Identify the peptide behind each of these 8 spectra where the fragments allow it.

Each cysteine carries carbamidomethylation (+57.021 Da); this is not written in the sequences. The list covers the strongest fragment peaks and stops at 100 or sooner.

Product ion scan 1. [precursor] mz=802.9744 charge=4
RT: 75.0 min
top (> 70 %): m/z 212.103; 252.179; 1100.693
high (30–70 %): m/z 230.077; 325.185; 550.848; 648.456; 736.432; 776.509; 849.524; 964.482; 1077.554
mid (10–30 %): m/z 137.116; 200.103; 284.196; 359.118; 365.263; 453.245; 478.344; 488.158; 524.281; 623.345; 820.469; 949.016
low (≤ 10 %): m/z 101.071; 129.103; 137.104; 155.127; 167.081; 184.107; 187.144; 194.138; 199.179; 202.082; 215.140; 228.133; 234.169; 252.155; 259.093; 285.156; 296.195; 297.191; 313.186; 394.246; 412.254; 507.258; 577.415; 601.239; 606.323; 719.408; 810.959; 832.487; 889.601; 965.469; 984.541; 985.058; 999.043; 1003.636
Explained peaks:
155.127	y1
252.179	y2
365.263	y3
478.344	y4
577.415	y5
648.456	y6
776.509	y7
889.601	y8
1003.636	y9
1100.693	y10
550.848	y10^2+
230.077	b2
359.118	b3
488.158	b4
601.239	b5
964.482	b8
1077.554	b9
949.016	b18^2+
137.116	y1-18
234.169	y2-18
202.082	a2
184.107	PN-28 internal
187.144	TI-28 internal
194.138	GK(+8) internal
200.103	AQ internal
212.103	PN internal
215.140	TI internal
228.133	LN internal
259.093	EE internal
284.196	LLG internal
313.186	IAQ internal
325.185	LPN internal
412.254	IQAV internal
453.245	PNIQ internal
524.281	PNIQA internal
623.345	PNIQAV internal
101.071	imm Q
Peptide call: NDEELNK(+8)LLGK(+8)VTIAQGGVLPNIQAVLLPK(+8)
Confidence: 0.99
Lower-ranked matches: none
Observed mass: 3207.868 Da

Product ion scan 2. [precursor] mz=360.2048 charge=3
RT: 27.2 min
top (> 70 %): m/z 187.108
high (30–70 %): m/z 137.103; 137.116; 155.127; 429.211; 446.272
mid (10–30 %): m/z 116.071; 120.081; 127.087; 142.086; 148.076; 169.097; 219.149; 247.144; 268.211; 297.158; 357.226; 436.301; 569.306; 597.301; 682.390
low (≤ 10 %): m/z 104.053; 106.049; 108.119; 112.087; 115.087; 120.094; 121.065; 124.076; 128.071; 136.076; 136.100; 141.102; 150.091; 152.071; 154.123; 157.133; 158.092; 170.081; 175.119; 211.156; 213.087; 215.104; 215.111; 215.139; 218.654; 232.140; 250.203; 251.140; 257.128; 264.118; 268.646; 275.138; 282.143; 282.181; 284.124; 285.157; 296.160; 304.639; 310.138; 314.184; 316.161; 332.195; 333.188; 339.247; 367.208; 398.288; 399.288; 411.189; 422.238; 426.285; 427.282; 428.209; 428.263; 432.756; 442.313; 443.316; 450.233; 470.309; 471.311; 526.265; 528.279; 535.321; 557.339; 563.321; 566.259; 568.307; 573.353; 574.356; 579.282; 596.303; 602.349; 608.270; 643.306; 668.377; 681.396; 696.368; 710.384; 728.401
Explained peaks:
155.127	y1
268.211	y2
339.247	y3
436.301	y4
218.654	y4^2+
432.756	y7^2+
215.104	b2
528.279	b4
643.306	b5
137.116	y1-18
250.203	y2-18
187.108	a2
282.181	PAL internal
284.124	DPA internal
429.211	FR(+10)D internal
450.233	R(+10)DPA internal
526.265	FR(+10)DP internal
120.081	imm F
Peptide call: DVFR(+10)DPALK(+8)
Confidence: 0.70
Lower-ranked matches: none of these [0.30]
Observed mass: 1077.593 Da

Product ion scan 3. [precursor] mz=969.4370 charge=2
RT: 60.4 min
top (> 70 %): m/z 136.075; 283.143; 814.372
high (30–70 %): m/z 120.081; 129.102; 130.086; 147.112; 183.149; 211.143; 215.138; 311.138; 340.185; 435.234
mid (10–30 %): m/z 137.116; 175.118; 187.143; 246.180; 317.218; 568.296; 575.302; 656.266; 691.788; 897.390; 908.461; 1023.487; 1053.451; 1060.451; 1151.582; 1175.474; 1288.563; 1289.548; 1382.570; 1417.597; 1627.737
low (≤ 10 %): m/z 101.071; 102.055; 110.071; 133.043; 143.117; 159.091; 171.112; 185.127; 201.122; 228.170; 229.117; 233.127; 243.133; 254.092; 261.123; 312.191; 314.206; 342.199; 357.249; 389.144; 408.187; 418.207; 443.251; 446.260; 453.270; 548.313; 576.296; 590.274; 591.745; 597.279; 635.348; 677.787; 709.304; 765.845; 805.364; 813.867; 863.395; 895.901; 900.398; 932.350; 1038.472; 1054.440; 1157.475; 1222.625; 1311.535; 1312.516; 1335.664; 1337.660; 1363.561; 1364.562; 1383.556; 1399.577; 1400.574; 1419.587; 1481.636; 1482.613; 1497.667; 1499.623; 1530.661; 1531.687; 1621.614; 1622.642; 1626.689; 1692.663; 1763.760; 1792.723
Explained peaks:
147.112	y1
246.180	y2
317.218	y3
446.260	y4
575.302	y5
1038.472	y9
1175.474	y10
1288.563	y11
1417.597	y12
709.304	y12^2+
765.845	y13^2+
1627.737	y14
814.372	y14^2+
895.901	y15^2+
311.138	b2
408.187	b3
900.398	b7
1363.561	b11
129.102	y1-18
130.086	y1-17
228.170	y2-18
1157.475	y10-18
1399.577	y12-18
1400.574	y12-17
805.364	y14-18^2+
283.143	a2
143.117	AV-28 internal
171.112	AV internal
183.149	PL-28 internal
211.143	PL internal
215.138	LE-28 internal
233.127	YP-28 internal
243.133	LE internal
261.123	YP internal
340.185	PLE internal
453.270	PLEI internal
590.274	PLEID(na) internal
101.071	imm Q
102.055	imm E
120.081	imm F
136.075	imm Y
1364.562	b11 M+1
Peptide call: FYPLEIDYGQDEEAVK plus a sodium ion in place of a proton (+21.982 Da), site not determined
Confidence: 0.90
Lower-ranked matches: none
Source protein: Poly [ADP-ribose] polymerase 1 (PARP1, P09874)
Location: 638-653
Observed mass: 1936.859 Da

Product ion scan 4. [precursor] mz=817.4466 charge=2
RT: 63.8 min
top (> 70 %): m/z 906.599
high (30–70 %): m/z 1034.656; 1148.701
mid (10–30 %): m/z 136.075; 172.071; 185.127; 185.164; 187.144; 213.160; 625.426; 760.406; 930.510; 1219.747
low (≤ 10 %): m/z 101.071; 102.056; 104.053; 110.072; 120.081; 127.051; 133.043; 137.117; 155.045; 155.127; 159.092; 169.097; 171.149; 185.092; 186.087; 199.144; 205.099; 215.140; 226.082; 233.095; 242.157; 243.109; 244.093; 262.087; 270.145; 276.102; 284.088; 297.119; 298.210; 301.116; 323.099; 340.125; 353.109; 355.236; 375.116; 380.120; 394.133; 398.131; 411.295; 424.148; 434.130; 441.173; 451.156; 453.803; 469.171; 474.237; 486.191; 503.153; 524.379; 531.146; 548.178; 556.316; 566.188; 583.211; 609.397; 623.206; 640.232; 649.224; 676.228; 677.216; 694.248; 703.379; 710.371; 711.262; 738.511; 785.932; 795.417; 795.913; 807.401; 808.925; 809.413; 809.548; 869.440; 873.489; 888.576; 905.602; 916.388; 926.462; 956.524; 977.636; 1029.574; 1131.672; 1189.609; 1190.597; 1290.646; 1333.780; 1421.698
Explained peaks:
185.127	y1
298.210	y2
411.295	y3
524.379	y4
625.426	y5
738.511	y6
809.548	y7
906.599	y8
453.803	y8^2+
977.636	y9
1034.656	y10
1148.701	y11
1219.747	y12
1333.780	y13
172.071	b2
301.116	b3
486.191	b5
1131.672	y11-17
155.045	b2-17
284.088	b3-17
398.131	b4-17
469.171	b5-17
583.211	b6-17
640.232	b7-17
711.262	b8-17
169.097	AP internal
186.087	NA internal
187.144	IT-28 internal
215.140	IT internal
226.082	NE-18 internal
243.109	ANG internal
244.093	NE internal
609.397	PAITLL internal
102.056	imm E
Peptide call: GNENANGAPAITLLIR(+10)
Confidence: 0.99
Lower-ranked matches: none
Source protein: FACT complex subunit SPT16 (SUPT16H, Q9Y5B9)
Location: 93-108
Observed mass: 1632.879 Da

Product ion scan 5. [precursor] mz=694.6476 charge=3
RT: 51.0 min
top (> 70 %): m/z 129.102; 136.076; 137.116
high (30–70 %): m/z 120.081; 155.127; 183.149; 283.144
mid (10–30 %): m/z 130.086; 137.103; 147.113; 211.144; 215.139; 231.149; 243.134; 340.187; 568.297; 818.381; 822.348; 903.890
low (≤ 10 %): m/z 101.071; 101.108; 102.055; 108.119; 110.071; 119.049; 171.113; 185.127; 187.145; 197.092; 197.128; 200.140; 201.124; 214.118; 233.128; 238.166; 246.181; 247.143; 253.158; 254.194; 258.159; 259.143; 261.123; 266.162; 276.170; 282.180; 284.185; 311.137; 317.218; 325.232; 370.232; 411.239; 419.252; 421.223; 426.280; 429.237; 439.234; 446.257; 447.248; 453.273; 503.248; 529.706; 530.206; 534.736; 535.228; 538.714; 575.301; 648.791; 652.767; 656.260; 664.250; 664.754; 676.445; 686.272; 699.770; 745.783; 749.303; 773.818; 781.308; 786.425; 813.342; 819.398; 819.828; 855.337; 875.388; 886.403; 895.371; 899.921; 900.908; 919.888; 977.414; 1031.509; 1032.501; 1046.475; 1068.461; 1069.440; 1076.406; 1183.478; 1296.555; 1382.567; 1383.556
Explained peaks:
147.113	y1
246.181	y2
317.218	y3
446.257	y4
575.301	y5
1076.406	y9
538.714	y9^2+
652.767	y11^2+
773.818	y13^2+
822.348	y14^2+
903.890	y15^2+
977.414	y16^2+
276.170	b2
439.234	b3
129.102	y1-18
130.086	y1-17
429.237	y4-17
529.706	y9-18^2+
530.206	y9-17^2+
813.342	y14-18^2+
895.371	y15-17^2+
258.159	b2-18
259.143	b2-17
421.223	b3-18
101.108	a1
411.239	a3
340.187	PLE internal
453.273	PLEI internal
503.248	YPLE internal
568.297	PLEID internal
101.071	imm Q
102.055	imm E
120.081	imm F
136.076	imm Y
Peptide call: KFYPLEIDYGQDEEAVK, carrying a calcium ion in place of two protons (+37.947 Da) at an undetermined site
Confidence: 0.90
Lower-ranked matches: none
Source protein: Poly [ADP-ribose] polymerase 1 (PARP1, P09874)
Location: 637-653
Observed mass: 2080.921 Da

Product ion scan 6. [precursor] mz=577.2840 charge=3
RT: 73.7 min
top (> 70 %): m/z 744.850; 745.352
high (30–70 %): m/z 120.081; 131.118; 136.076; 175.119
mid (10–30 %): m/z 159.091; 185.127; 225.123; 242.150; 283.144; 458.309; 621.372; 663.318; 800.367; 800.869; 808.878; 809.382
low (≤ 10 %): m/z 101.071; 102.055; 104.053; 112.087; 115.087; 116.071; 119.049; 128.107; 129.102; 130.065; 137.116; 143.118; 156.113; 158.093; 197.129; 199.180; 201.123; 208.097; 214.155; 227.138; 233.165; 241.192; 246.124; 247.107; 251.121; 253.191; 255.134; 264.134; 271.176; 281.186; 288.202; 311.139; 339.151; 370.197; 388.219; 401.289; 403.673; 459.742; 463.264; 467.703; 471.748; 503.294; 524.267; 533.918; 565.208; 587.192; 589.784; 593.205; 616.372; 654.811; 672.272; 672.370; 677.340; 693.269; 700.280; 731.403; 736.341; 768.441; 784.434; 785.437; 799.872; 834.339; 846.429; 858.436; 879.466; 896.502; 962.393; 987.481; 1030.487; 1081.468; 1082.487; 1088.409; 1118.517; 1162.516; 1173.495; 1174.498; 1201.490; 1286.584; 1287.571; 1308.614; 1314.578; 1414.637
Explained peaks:
175.119	y1
288.202	y2
401.289	y3
458.309	y4
621.372	y5
768.441	y6
896.502	y7
524.267	y8^2+
589.784	y9^2+
663.318	y10^2+
744.850	y11^2+
808.878	y12^2+
242.150	b2
834.339	b6
962.393	b7
158.093	y1-17
271.176	y2-17
879.466	y7-17
1030.487	y8-17
1308.614	y10-17
654.811	y10-17^2+
736.341	y11-17^2+
799.872	y12-18^2+
800.367	y12-17^2+
225.123	b2-17
214.155	a2
283.144	YF-28 internal
311.139	YF internal
593.205	YFME(na) internal
101.071	imm Q
104.053	imm M
112.087	imm R-17
120.081	imm F
136.076	imm Y
745.352	y11^2+ M+1
800.869	y12-17^2+ M+1
809.382	y12^2+ M+1
Peptide call: LQYFMEQFYGIIR + a sodium ion in place of a proton (+21.982 Da) (site open)
Confidence: 0.90
Lower-ranked matches: none
Source protein: DNA-dependent protein kinase catalytic subunit (PRKDC, P78527)
Location: 338-350
Observed mass: 1728.830 Da

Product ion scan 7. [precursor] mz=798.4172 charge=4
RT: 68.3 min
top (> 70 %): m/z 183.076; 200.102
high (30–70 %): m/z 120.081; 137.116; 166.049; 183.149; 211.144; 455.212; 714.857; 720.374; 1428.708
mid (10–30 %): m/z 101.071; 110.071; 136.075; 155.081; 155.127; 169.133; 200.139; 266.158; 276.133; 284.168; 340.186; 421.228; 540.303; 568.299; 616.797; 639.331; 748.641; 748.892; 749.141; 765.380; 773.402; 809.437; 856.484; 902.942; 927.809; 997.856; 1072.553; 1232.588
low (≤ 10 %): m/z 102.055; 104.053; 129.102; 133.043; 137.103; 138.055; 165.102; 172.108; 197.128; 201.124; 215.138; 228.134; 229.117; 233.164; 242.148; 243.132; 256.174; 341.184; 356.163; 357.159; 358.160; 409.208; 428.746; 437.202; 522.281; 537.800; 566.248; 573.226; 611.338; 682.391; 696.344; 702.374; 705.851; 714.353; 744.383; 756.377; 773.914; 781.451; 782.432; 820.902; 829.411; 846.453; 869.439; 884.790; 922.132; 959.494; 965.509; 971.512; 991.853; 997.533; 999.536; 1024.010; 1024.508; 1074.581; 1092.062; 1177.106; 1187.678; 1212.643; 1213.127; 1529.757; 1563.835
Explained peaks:
155.127	y1
284.168	y2
421.228	y3
720.374	y6
856.484	y7
428.746	y7^2+
971.512	y8
1072.553	y9
1232.588	y10
616.797	y10^2+
1428.708	y12
714.857	y12^2+
1529.757	y13
765.380	y13^2+
829.411	y14^2+
902.942	y15^2+
959.494	y16^2+
1024.010	y17^2+
1092.062	y18^2+
1177.106	y20^2+
1212.643	y21^2+
846.453	y22^3+
884.790	y23^3+
927.809	y24^3+
965.509	y25^3+
997.856	y26^3+
748.641	y26^4+
200.102	b2
137.116	y1-18
266.158	y2-18
705.851	y12-18^2+
756.377	y13-18^2+
820.902	y14-17^2+
183.076	b2-17
172.108	a2
169.133	PV-28 internal
183.149	PL-28 internal
197.128	PV internal
201.124	DL-28 internal
211.144	PL internal
215.138	LE-28 internal
229.117	DL internal
242.148	LAG internal
243.132	LE internal
276.133	FQ internal
340.186	PLE internal
357.159	PVC internal
358.160	LED internal
455.212	PLED internal
568.299	PLEDL internal
639.331	PLEDLA internal
101.071	imm Q
102.055	imm E
110.071	imm H
120.081	imm F
133.043	imm C(cam)
748.892	y26^4+ M+1
749.141	y26^4+ M+2
1024.508	y17^2+ M+1
Peptide call: AQPLEDLAGLK(+8)ELFQTPVCTDK(+8)PTTHEK(+8)
Confidence: 0.99
Lower-ranked matches: none
Source protein: Proliferation marker protein Ki-67 (MKI67, P46013)
Location: 1461-1488
Observed mass: 3189.640 Da

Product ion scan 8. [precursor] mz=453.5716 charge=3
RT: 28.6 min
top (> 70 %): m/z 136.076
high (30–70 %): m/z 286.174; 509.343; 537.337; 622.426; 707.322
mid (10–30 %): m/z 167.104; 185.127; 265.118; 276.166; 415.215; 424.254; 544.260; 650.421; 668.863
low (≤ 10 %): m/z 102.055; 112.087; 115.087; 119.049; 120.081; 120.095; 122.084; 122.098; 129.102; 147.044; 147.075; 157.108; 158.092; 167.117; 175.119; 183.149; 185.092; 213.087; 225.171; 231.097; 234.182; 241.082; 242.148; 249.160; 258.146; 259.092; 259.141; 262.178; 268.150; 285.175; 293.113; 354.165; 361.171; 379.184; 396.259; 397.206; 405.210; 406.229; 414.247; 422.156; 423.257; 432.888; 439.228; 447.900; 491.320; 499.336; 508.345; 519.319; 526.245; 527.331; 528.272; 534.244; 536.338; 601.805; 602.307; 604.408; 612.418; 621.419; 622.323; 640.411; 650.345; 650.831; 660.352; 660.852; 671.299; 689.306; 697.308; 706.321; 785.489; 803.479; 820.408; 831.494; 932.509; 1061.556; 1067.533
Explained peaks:
175.119	y1
276.166	y2
601.805	y10^2+
414.247	b4
527.331	b5
640.411	b6
803.479	b7
932.509	b8
157.108	y1-18
158.092	y1-17
259.141	y2-17
499.336	a5
612.418	a6
447.900	p-17^3+
102.055	imm E
112.087	imm R-17
136.076	imm Y
Peptide call: RISGLIYEETR with a sodium ion in place of a proton (+21.982 Da) (unlocalised)
Confidence: 0.75
Lower-ranked matches: none of these [0.25]
Observed mass: 1357.693 Da

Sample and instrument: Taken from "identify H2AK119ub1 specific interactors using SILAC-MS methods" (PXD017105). The sample comes from Homo sapiens. Conditions of this sample: strain: HEK293T; material: nuclear extract pull-down; extract: mononucleosome pull-down, in-gel digest; bait: H2AK119ub1 mononucleosome and unmodified H2A mononucleosome mixed. Digested with trypsin. Mass spectrometer: Q Exactive. Fragmentation method: HCD.